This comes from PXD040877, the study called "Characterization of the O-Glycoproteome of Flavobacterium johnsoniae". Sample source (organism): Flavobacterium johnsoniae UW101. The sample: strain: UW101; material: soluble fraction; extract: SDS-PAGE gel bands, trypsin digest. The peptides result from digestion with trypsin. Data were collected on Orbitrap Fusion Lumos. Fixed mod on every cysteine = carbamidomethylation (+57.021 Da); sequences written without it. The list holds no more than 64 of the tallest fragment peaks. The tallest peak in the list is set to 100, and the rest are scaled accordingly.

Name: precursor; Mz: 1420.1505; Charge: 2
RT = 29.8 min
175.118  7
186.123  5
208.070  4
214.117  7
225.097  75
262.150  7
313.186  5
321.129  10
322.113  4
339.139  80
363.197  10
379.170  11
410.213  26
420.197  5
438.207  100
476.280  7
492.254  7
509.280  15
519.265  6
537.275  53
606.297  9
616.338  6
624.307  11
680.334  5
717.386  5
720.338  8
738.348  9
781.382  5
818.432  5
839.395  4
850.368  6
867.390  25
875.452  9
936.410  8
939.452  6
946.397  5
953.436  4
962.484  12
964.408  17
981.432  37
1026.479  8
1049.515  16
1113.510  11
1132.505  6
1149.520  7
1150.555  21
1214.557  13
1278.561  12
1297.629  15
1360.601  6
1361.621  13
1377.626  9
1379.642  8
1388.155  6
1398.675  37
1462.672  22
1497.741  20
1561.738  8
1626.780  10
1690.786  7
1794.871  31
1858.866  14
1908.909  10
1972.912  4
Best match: SHNVVSNENPAEVTFTSSGTTGM[Oxidation]ITSR
Probability correct: 99%
Formula: C116H187N35O46S; Monoisotopic mass: 2838.3090 Da; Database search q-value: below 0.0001; Protein: Acyl-protein synthetase LuxE domain-containing protein (Fjoh_0548, A5FMH9); Protein positions: 64-90; Observed mass: 2838.286 Da; Residues the ladder does not order: S1-H2, P10-A11, G19-T20, G22-M23
Peaks accounted for: 175.118 is y1, 186.123 is int. NV-CO, 214.117 is int. NV, 225.097 is b2, 262.150 is y2, 313.186 is int. NVV, 321.129 is b3-H2O, 322.113 is b3-NH3, 339.139 is b3, 363.197 is y3, 410.213 is a4, 420.197 is b4-H2O, 438.207 is b4, 476.280 is y4, 509.280 is a5, 519.265 is b5-H2O, 537.275 is b5, 606.297 is b6-H2O, 616.338 is y6-CH4SO, 624.307 is b6, 680.334 is y6, 717.386 is y7-CH4SO, 720.338 is b7-H2O, 738.348 is b7, 781.382 is y7, 818.432 is y8-CH4SO, 839.395 is a8, 850.368 is b8-NH3, 867.390 is b8, 875.452 is y9-CH4SO, 939.452 is y9, 953.436 is a9, 962.484 is y10-CH4SO, 964.408 is b9-NH3, 981.432 is b9, 1026.479 is y10, 1049.515 is y11-CH4SO, 1113.510 is y11, 1132.505 is b11-NH3, 1149.520 is b11, 1150.555 is y12-CH4SO, 1214.557 is y12, 1278.561 is b12, 1297.629 is y13-CH4SO, 1360.601 is b13-NH3, 1361.621 is y13, 1377.626 is b13, 1388.155 is parent-CH4SO^2+, 1398.675 is y14-CH4SO, 1462.672 is y14, 1497.741 is y15-CH4SO, 1561.738 is y15, 1626.780 is y16-CH4SO, 1690.786 is y16, 1794.871 is y18-CH4SO, 1858.866 is y18, 1908.909 is y19-CH4SO, 1972.912 is y19